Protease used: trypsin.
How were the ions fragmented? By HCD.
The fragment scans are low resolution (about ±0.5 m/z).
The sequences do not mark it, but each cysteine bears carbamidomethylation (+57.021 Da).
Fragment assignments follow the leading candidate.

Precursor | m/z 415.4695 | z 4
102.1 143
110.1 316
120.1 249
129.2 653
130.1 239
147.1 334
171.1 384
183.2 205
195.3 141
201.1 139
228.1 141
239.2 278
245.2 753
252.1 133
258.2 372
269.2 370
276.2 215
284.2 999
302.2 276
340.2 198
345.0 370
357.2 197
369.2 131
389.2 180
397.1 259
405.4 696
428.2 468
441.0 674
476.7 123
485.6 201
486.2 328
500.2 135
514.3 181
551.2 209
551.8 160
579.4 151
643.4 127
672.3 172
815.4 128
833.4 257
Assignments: 147.1 is y1 +K, 276.2 is y2 +E, 389.2 is y3 +L, 195.3 is y3++, 252.1 is y4++ +N, 228.1 is b2 +KV, 357.2 is b3 +E, 428.2 is b4 +A, 672.3 is b6 +IM, 405.4 is b7++ +H, 441.0 is b8++ +A, 514.3 is b9++ +F, 129.2 is y1-H2O, 833.4 is y7-NH3, 340.2 is b3-NH3, 110.1 is Imm-H, 120.1 is Imm-F
Best match: KVEAIMHAFENLEK
Conf.: 99%
Could also be: none found
Modifications: none
Chemical formula: C74H119N19O22S
Calculated mass: 1657.8498 Da
Precursor error: -0.5 ppm
Bonds covered: 11 of 13
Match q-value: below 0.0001